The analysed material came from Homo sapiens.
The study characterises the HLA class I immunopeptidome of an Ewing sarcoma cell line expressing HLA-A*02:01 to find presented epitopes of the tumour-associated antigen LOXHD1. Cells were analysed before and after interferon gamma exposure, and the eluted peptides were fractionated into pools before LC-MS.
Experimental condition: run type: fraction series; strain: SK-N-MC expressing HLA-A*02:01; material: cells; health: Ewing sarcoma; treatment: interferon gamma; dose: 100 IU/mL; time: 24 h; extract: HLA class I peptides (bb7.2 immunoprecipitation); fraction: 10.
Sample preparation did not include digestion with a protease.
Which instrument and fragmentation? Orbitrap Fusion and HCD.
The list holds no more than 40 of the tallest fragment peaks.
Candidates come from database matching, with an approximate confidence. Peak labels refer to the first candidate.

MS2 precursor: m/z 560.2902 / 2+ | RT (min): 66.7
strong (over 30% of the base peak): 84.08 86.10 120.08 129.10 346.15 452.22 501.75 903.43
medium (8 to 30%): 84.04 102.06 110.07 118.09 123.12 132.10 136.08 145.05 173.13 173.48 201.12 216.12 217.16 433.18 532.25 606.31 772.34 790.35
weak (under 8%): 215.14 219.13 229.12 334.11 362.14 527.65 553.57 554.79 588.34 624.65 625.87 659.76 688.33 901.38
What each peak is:
118.09,y1+ +V
217.16,y2+ +V
588.34,y6+
362.14,b3+ +VM(+15.99)D
433.18,b4+ +A
532.25,b5+ +V
790.35,b8+ +GSN
903.43,b9+ +I
772.34,b8-H2O+
334.11,int. M(+15.99)DA
86.10,immonium L/I
Match: VM(+15.99)DAVGSNIVV (very high)
PTMs: oxidation on M2 | Calculated mass: 1118.5642 Da | Explained intensity: 35% | Bonds covered: 6 of 10 | Organism: Homo sapiens | Order taken from the database: V1-D3, G6-N8